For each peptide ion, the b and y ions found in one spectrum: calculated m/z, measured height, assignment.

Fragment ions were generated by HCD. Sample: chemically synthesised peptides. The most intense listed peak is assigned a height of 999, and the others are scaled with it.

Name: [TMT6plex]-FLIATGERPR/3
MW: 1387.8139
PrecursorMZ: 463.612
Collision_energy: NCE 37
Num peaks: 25
175.119 190 y1
214.640 110 y3²⁺
272.172 230 y2
279.161 20 y4²⁺
307.672 50 y5²⁺
358.196 60 y6²⁺
377.239 470 b1
393.714 60 y7²⁺
428.273 50 y3
450.257 80 y8²⁺
490.323 999 b2
506.799 160 y9²⁺
557.315 10 y4
559.332 30 b8²⁺
603.407 460 b3
607.858 50 b9²⁺
614.337 90 y5
674.444 190 b4
715.385 130 y6
775.492 20 b5
786.422 180 y7
832.513 10 b6
899.506 70 y8
961.556 30 b7
1012.590 40 y9

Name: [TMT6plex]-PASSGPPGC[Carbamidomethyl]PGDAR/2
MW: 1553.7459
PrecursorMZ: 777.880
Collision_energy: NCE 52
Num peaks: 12
175.119 460 y1
246.156 999 y2
327.223 30 b1
361.183 20 y3
398.260 180 b2
485.292 140 b3
515.257 70 y5
572.324 130 b4
629.346 230 b5
726.398 20 b6
829.362 10 y8
926.415 10 y9

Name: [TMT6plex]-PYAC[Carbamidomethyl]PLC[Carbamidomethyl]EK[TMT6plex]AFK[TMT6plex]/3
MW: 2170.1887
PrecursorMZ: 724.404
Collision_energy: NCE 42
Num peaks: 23
327.223 80 b1
376.276 849 y1
476.323 250 y4²⁺
490.286 999 b2
523.344 729 y2
540.845 80 y5²⁺
561.323 929 b3
594.381 649 y3
620.860 210 y6²⁺
677.402 60 y7²⁺
721.354 959 b4
725.928 400 y8²⁺
789.415 90 b9²⁺
805.944 130 y9²⁺
824.933 50 b10²⁺
841.462 100 y10²⁺
931.491 250 b6
951.639 160 y4
1080.682 120 y5
1091.521 80 b7
1220.564 90 b8
1240.712 90 y6
1450.849 220 y8

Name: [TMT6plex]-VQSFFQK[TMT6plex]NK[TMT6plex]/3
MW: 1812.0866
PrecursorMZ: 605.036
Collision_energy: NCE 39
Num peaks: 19
329.239 999 b1
376.276 929 y1
424.292 120 y3²⁺
457.297 340 b2
488.321 130 y4²⁺
490.319 360 y2
544.329 290 b3
561.855 170 y5²⁺
635.390 170 y6²⁺
662.395 190 b7²⁺
678.906 260 y7²⁺
691.398 240 b4
719.416 160 b8²⁺
742.935 500 y8²⁺
838.466 120 b5
847.577 90 y3
966.525 160 b6
1122.703 80 y5
1484.863 50 y8